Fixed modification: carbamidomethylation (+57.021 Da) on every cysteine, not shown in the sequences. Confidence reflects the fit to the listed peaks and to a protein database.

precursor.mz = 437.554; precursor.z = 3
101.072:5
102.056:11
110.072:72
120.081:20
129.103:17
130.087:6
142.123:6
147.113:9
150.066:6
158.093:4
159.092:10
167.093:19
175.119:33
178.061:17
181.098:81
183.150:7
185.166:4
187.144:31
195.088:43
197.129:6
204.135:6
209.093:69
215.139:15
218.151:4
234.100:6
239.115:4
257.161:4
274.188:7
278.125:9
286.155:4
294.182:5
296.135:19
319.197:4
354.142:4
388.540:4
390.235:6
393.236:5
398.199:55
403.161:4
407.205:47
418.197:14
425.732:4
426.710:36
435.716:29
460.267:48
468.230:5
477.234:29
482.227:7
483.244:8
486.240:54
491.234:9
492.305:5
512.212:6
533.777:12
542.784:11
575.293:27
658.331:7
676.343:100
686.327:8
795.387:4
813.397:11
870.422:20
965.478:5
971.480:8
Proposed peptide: EPLTGHTDWVR
Confidence: 99%
Other candidates: -
Cleavages seen: 9 of 10
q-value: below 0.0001
Protein: Protein transport protein SEC13 (FUG_LOCUS306136, A0A4E9E917)
Protein positions: 208-218
Taxon: Gibberella zeae
Assignments: 676.343: y5; 110.072: immonium H; 209.093: b2-18; 398.199: y6-18(2+); 486.240: y8(2+); 460.267: y3; 407.205: y6(2+); 195.088: GH internal; 426.710: y7-18(2+); 175.119: y1; 187.144: LT-28 internal; 435.716: y7(2+); 477.234: y8-18(2+); 575.293: y4; 870.422: y7; 296.135: TGH internal; 167.093: GH-28 internal; 215.139: LT internal; 533.777: y9-18(2+); 102.056: a1; 542.784: y9(2+); 813.397: y6; 159.092: immonium W; 278.125: TGH-18 internal; 971.480: y8; 658.331: y5-18; 274.188: y2; 197.129: LT-18 internal; 158.093: y1-17; 257.161: y2-17; 354.142: HTD internal; 239.115: HT internal; 286.155: WV internal; 795.387: y6-18; 403.161: TDW internal

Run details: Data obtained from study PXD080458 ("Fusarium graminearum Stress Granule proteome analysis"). The sample comes from Fusarium graminearum. Experimental condition: extract: stress granule-enriched fraction. The digest was prepared with trypsin. The experiment used Q Exactive as its mass spectrometer.